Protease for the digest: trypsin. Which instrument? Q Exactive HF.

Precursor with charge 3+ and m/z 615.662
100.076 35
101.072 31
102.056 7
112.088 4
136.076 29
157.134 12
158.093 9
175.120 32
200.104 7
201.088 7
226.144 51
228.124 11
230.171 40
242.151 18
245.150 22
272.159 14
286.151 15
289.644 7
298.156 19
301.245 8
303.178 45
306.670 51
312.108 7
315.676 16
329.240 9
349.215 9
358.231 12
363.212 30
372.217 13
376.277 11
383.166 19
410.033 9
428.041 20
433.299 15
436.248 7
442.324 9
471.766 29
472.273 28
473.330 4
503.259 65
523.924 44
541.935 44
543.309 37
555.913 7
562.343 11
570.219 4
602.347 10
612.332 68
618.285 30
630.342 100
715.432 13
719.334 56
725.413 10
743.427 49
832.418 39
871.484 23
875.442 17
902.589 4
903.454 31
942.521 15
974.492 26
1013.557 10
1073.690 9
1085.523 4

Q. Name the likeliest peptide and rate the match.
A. (+229.16)-QNASLQAAITDAEQR (confident)

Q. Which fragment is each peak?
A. immonium Q = 101.072; immonium E = 102.056; immonium R-17 = 112.088; y1-17 = 158.093; y1 = 175.120; int QA = 200.104; int AE = 201.088; cleaved tag = 230.171; int LQ = 242.151; int ASL = 272.159; y2-17 = 286.151; y2 = 303.178; b1 = 358.231; b2 = 472.273; y4 = 503.259; b3 = 543.309; a4 = 602.347; b4-18 = 612.332; y5 = 618.285; b4 = 630.342; a5 = 715.432; y6 = 719.334; b5-18 = 725.413; b5 = 743.427; y7 = 832.418; b6 = 871.484; y8 = 903.454; b7 = 942.521; y9 = 974.492; b8 = 1013.557; y10-17 = 1085.523

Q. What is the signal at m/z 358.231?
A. m/z 358.231, ion b1, the first residue (Q), charge 1+.